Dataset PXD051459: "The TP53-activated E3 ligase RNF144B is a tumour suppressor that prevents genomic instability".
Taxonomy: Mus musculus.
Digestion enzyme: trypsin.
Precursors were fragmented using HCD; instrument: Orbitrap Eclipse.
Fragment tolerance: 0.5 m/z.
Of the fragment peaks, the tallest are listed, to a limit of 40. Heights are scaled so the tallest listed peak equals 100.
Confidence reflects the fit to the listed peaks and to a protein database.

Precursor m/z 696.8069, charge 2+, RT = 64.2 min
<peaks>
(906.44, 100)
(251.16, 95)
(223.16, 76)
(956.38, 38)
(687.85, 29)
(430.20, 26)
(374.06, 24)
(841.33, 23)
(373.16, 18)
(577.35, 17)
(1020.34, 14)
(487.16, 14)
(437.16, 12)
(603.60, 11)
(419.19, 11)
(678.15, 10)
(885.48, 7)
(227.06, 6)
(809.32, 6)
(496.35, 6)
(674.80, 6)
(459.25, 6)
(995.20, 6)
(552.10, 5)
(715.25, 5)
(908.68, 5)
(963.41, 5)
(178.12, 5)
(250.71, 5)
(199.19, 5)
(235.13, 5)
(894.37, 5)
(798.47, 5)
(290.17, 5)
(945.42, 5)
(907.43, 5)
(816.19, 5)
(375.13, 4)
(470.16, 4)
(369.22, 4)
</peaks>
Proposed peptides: unknown
Measured neutral mass: 1391.599 Da